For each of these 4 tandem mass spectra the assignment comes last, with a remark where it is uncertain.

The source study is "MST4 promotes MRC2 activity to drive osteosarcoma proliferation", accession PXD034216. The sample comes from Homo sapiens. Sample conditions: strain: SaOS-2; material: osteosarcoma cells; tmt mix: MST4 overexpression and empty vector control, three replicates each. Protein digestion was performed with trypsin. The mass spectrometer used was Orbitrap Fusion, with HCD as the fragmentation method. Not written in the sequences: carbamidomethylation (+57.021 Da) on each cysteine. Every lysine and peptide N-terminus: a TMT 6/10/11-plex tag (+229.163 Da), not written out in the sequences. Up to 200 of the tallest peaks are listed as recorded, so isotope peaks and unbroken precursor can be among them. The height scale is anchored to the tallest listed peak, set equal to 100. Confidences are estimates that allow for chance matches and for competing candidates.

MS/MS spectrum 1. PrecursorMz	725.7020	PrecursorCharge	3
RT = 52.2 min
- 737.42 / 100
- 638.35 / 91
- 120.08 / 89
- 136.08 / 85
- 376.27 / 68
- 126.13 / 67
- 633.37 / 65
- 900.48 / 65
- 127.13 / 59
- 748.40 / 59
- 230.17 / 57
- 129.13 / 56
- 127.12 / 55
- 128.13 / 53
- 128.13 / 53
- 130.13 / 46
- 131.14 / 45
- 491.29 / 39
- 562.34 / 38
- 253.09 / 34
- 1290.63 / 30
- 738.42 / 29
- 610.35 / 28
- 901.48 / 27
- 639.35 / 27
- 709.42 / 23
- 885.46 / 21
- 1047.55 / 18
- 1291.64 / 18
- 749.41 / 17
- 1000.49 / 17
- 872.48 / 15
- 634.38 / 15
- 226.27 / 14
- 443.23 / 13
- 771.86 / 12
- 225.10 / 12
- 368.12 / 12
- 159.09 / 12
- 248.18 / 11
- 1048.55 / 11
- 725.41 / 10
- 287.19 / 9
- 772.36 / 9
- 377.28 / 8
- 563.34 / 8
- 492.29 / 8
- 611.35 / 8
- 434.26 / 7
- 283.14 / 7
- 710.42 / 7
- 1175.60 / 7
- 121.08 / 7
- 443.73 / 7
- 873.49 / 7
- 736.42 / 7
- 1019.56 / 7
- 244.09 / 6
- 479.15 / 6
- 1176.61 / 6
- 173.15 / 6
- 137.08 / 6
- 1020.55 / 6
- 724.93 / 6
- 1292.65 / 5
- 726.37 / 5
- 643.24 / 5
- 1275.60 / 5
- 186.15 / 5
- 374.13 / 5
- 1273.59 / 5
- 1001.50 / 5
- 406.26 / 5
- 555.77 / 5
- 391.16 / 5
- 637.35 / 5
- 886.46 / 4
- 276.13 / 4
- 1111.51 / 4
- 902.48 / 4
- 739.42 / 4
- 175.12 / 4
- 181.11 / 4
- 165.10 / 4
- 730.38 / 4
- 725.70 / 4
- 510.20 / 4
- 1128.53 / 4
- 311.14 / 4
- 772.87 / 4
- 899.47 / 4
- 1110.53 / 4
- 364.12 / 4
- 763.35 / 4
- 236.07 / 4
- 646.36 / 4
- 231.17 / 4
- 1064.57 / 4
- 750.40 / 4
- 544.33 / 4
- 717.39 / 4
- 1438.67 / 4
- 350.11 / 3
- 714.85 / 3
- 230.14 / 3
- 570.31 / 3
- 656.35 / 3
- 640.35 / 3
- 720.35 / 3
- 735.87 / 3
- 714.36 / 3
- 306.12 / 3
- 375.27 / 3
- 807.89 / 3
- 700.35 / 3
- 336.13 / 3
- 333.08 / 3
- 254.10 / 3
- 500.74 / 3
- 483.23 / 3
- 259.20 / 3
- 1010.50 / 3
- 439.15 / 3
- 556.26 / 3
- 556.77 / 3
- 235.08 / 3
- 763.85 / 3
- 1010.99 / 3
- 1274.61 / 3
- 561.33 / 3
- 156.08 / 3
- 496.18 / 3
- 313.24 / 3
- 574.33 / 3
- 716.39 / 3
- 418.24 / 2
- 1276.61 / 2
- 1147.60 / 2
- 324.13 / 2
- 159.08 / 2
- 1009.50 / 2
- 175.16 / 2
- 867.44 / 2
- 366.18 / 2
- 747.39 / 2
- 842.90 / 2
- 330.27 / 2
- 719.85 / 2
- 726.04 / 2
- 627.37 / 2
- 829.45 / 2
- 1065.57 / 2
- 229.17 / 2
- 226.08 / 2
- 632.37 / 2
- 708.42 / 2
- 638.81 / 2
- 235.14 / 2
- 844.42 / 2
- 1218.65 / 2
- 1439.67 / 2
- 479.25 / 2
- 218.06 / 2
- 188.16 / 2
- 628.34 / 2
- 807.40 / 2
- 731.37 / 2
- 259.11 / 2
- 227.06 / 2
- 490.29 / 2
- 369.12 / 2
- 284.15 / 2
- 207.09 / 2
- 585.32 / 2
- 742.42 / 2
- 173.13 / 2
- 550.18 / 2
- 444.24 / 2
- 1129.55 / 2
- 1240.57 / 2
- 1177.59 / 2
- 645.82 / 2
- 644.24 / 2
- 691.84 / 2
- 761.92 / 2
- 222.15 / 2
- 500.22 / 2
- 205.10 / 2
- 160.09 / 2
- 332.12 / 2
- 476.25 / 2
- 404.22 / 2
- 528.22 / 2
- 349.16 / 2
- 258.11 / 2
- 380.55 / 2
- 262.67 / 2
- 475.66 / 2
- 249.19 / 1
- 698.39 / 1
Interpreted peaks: 120.08 is imm(F); 121.08 is imm(F) isotope; 126.13 is reporter ion; 127.12 is reporter ion; 127.13 is reporter ion; 128.13 is reporter ion; 128.13 is reporter ion; 129.13 is reporter ion; 130.13 is reporter ion; 131.14 is reporter ion; 136.08 is imm(Y); 137.08 is imm(Y) isotope; 205.10 is FG internal; 225.10 is N[Deamidated]H-CO internal; 230.17 is intact tag; 231.17 is intact tag isotope; 244.09 is QN[Deamidated] internal; 253.09 is N[Deamidated]H internal; 254.10 is N[Deamidated]H internal isotope; 258.11 is DAA internal; 259.20 is a1; 276.13 is FQ internal; 283.14 is YF-CO internal; 287.19 is b1; 311.14 is YF internal; 324.13 is HDA internal; 368.12 is N[Deamidated]HD internal; 369.12 is N[Deamidated]HD internal isotope; 376.27 is y1; 377.28 is y1 isotope; 391.16 is FQN[Deamidated] internal; 406.26 is a2; 434.26 is b2; 439.15 is N[Deamidated]HDA internal; 443.23 is y6²⁺; 443.73 is y6²⁺ isotope; 496.18 is QN[Deamidated]HD internal; 500.74 is y7²⁺; 528.22 is FQN[Deamidated]H internal; 544.33 is y3-H2O; 555.77 is y8-H2O²⁺; 556.26 is y8-NH3²⁺; 562.34 is y3; 563.34 is y3 isotope; 610.35 is a4; 611.35 is a4 isotope; 633.37 is y4; 634.38 is y4 isotope; 638.35 is b4; 639.35 is b4 isotope; 640.35 is b4 2nd isotope; 709.42 is a5; 710.42 is a5 isotope; 719.85 is y10²⁺; 720.35 is y10²⁺ isotope; 725.70 is prec³⁺; 726.04 is prec³⁺ isotope; 726.37 is prec³⁺ 2nd isotope; 731.37 is y5-NH3; 737.42 is b5; 738.42 is b5 isotope; 739.42 is b5 2nd isotope; 748.40 is y5; 749.41 is y5 isotope; 763.35 is b11-NH3²⁺; 763.85 is b11-NH3²⁺ isotope; 771.86 is b11²⁺; 772.36 is b11²⁺ isotope; 772.87 is b11²⁺ 2nd isotope; 842.90 is b13²⁺; 867.44 is y6-H2O; 872.48 is a6; 873.49 is a6 isotope; 885.46 is y6; 886.46 is y6 isotope; 900.48 is b6; 901.48 is b6 isotope; 1000.49 is y7; 1001.50 is y7 isotope; 1019.56 is a7; 1020.55 is a7 isotope; 1047.55 is b7; 1048.55 is b7 isotope; 1110.53 is y8-H2O; 1111.51 is y8-NH3; 1128.53 is y8; 1129.55 is y8 isotope; 1175.60 is b8; 1176.61 is b8 isotope; 1273.59 is b9-NH3; 1275.60 is y9; 1276.61 is y9 isotope; 1290.63 is b9; 1291.64 is b9 isotope; 1292.65 is b9 2nd isotope; 1438.67 is y10; 1439.67 is y10 isotope
Top hit: GFGFVYFQN[Deamidated]HDAADK (prob. 99%)
Intensity explained: 83%
Protein match: Heterogeneous nuclear ribonucleoprotein A0 (HNRNPA0, Q13151)
Species: Homo sapiens

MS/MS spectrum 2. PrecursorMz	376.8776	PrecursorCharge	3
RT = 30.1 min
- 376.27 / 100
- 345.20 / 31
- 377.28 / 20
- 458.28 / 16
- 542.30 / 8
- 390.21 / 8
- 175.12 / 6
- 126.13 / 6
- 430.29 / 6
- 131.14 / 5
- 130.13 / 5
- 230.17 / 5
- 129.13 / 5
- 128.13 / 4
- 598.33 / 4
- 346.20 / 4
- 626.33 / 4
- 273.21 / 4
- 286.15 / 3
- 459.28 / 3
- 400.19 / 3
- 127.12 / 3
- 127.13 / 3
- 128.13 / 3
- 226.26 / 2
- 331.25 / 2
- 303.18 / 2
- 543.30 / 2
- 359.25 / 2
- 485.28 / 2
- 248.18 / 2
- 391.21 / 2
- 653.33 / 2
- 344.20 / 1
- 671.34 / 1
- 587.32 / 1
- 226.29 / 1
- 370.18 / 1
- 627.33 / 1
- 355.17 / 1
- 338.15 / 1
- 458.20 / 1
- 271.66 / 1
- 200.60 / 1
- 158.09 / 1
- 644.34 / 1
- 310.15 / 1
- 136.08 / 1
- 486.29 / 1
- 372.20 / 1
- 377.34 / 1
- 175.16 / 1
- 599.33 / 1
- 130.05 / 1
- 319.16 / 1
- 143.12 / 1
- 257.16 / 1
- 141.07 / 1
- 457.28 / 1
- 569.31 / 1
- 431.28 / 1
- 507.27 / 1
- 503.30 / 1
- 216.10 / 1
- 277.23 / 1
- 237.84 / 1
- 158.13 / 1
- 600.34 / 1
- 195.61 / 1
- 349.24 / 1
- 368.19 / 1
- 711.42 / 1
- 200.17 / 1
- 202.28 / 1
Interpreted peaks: no ion series assigned
Top hit: unknown

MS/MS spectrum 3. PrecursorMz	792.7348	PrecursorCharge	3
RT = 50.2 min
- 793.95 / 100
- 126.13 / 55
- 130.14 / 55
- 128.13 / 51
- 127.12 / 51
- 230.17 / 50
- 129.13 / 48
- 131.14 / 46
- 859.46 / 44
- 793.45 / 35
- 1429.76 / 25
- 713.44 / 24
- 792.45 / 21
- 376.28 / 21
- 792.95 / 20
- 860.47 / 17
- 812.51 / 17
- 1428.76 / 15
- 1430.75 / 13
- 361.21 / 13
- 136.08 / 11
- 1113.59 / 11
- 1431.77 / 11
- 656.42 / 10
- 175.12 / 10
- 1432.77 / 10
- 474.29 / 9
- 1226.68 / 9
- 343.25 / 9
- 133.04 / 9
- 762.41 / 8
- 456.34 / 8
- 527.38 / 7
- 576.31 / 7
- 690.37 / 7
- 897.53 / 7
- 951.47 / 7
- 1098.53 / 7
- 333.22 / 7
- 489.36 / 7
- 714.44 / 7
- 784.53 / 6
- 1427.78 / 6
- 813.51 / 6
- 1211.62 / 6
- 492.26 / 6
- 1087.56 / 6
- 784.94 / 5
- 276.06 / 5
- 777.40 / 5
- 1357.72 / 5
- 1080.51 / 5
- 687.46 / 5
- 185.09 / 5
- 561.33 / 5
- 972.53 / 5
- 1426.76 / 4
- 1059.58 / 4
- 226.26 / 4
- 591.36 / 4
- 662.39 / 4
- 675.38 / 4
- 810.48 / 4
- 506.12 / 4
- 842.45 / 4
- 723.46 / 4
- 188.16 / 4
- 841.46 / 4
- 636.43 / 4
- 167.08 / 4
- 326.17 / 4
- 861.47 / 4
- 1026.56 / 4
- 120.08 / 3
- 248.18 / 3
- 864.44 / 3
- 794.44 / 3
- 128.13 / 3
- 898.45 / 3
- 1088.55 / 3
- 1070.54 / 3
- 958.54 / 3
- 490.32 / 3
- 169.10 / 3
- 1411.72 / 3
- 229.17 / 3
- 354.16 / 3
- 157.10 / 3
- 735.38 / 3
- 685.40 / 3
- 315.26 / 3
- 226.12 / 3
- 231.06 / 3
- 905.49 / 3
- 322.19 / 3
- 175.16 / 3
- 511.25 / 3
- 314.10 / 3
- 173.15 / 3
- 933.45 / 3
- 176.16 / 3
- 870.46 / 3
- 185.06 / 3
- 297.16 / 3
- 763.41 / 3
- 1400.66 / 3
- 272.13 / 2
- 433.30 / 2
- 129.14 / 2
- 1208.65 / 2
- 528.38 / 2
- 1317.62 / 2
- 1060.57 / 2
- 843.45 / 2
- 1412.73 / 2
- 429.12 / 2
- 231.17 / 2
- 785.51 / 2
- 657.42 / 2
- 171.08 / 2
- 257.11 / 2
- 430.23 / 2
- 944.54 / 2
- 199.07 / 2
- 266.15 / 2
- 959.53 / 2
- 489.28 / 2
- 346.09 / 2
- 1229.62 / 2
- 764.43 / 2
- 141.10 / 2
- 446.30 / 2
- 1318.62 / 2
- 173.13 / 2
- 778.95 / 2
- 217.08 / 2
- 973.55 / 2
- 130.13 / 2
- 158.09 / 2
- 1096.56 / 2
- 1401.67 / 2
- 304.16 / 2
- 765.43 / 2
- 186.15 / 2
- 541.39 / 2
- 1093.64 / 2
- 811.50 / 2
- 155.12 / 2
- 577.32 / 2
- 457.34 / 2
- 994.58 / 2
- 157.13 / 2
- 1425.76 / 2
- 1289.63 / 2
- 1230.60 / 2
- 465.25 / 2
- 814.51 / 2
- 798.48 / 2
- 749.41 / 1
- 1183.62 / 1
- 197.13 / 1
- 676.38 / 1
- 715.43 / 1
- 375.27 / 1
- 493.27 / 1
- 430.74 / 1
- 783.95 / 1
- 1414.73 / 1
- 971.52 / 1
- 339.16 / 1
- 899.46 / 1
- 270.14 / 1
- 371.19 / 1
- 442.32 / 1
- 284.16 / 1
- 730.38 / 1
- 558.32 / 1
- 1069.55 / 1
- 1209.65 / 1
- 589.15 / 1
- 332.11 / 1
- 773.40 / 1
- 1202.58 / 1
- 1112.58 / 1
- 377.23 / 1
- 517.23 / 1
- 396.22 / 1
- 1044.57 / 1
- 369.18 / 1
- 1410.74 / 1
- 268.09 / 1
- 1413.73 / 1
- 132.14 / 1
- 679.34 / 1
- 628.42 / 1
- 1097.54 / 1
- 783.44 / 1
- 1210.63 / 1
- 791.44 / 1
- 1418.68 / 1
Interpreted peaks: 126.13 is reporter ion; 127.12 is reporter ion; 128.13 is reporter ion; 128.13 is reporter ion; 129.13 is reporter ion; 129.14 is reporter ion; 130.13 is reporter ion; 130.14 is reporter ion; 131.14 is reporter ion; 132.14 is reporter ion isotope; 133.04 is imm(C(cam)); 158.09 is y1-NH3; 175.12 is y1; 230.17 is intact tag; 231.17 is intact tag isotope; 266.15 is VPS-H2O internal; 272.13 is y2-NH3; 284.16 is VPS internal; 314.10 is N[Deamidated]DT-H2O internal; 315.26 is a1; 332.11 is N[Deamidated]DT internal; 343.25 is b1; 346.09 is DN[Deamidated]D internal; 371.19 is LAEG internal; 430.23 is y8²⁺; 430.74 is y8²⁺ isotope; 456.34 is b2; 457.34 is b2 isotope; 489.28 is y4; 506.12 is CDN[Deamidated]D internal; 527.38 is b3; 528.38 is b3 isotope; 576.31 is y5; 577.32 is y5 isotope; 656.42 is b4; 657.42 is b4 isotope; 675.38 is y6; 676.38 is y6 isotope; 713.44 is b5; 714.44 is b5 isotope; 762.41 is y7; 763.41 is y7 isotope; 812.51 is b6; 813.51 is b6 isotope; 814.51 is b6 2nd isotope; 841.46 is y8-H2O; 859.46 is y8; 860.47 is y8 isotope; 861.47 is y8 2nd isotope; 944.54 is a7; 958.54 is y9; 972.53 is b7; 1059.58 is y10; 1069.55 is b8-H2O; 1087.56 is b8; 1202.58 is b9; 1289.63 is y12; 1317.62 is b10; 1318.62 is b10 isotope; 1400.66 is b11-H2O; 1401.67 is b11-H2O isotope
Top hit: LLAEGVCDN[Deamidated]DTVPSVSSINR (prob. 90%)
Intensity explained: 49%
Protein match: Paired box protein Pax-8 (PAX8, Q06710)
Species: Homo sapiens

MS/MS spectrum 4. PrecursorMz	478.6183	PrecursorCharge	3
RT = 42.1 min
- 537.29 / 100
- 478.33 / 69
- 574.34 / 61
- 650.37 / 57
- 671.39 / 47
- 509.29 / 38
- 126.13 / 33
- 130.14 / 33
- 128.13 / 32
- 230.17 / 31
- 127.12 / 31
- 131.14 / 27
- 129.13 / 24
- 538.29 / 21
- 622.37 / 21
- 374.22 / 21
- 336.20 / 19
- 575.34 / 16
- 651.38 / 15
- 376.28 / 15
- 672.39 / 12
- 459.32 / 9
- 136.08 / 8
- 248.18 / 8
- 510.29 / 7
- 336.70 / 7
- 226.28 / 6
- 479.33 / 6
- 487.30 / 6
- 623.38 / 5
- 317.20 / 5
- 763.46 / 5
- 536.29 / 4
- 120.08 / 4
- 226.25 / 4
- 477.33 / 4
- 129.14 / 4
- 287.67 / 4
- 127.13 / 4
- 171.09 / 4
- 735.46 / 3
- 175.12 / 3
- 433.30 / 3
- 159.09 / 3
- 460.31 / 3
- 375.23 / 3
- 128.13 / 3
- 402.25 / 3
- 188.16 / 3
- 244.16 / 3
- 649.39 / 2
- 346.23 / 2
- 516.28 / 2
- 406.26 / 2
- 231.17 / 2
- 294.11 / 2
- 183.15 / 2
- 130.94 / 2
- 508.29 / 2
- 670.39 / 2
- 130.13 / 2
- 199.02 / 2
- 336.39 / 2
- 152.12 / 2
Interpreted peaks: 126.13 is reporter ion; 127.12 is reporter ion; 127.13 is reporter ion; 128.13 is reporter ion; 128.13 is reporter ion; 129.13 is reporter ion; 129.14 is reporter ion; 130.13 is reporter ion; 130.14 is reporter ion; 131.14 is reporter ion; 136.08 is imm(Y); 230.17 is intact tag; 231.17 is intact tag isotope; 287.67 is y3²⁺; 317.20 is b1; 336.20 is y4²⁺; 336.70 is y4²⁺ isotope; 346.23 is a2; 374.22 is b2; 375.23 is b2 isotope; 376.28 is y1; 459.32 is y2; 509.29 is a3; 510.29 is a3 isotope; 537.29 is b3; 538.29 is b3 isotope; 574.34 is y3; 575.34 is y3 isotope; 622.37 is a4; 623.38 is a4 isotope; 650.37 is b4; 651.38 is b4 isotope; 671.39 is y4; 672.39 is y4 isotope; 735.46 is a5; 763.46 is b5
Top hit: SGYLLPDT[Dehydrated]K (prob. 85%); alternatively SGYLLPD[Dehydrated]TK (prob. 5%)
Positional isomers that this scan does not fully resolve.
Intensity explained: 82%
Protein match: Endoplasmin (HSP90B1, P14625)
Species: Homo sapiens